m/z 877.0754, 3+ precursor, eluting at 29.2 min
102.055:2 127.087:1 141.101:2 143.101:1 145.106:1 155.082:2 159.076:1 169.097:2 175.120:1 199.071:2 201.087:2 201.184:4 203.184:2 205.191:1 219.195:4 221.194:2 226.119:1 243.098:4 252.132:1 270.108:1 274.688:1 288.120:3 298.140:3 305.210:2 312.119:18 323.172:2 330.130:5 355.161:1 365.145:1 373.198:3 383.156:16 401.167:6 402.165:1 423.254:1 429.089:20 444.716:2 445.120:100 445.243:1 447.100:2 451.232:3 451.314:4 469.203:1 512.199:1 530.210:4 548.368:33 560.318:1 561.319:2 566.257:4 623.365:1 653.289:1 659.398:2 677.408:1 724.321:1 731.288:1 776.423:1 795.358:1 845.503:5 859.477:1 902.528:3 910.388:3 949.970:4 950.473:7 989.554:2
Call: [Acetyl]-AESAESGGPPGAQDSAADSGPAEPK[iTRAQ8plex]
Confidence in the match: strong
Chemical formula: C101[13C]7H169N30[15N]O45
Calculated monoisotopic mass: 2628.2094 Da
Mass error: -1.9 ppm
Order taken from the database: A1-E2, S6-G8, P9-D18, P21-A22
Peaks accounted for:
102.06  imm. E
226.12  int. PGA
243.10  b2
252.13  int. GPP
270.11  int. ESA-18
274.69  y2(2+)
288.12  int. ESA
298.14  int. PAE
305.21  cleaved tag
312.12  b3-18
323.17  int. PPGA
330.13  b3
355.16  int. GPAE
383.16  b4-18
401.17  b4
402.17  int. AQDS
423.25  y5(2+)
451.23  int. PPGAQ
451.31  y1
469.20  int. PGAQD
512.20  b5-18
530.21  b5
548.37  y2
566.26  int. PPGAQD
659.40  y3-18
677.41  y3
731.29  b8
845.50  y5
902.53  y6
949.97  y17(2+)
950.47  y17(2+) iso1
989.55  y7

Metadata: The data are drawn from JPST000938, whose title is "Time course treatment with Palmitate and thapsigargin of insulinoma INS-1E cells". The sample is from Rattus rattus. The sample: material: INS-1E insulinoma cells; strain: INS-1E. Digested with trypsin. The peptide ions were fragmented by HCD; the mass spectrometer was LTQ Orbitrap Velos.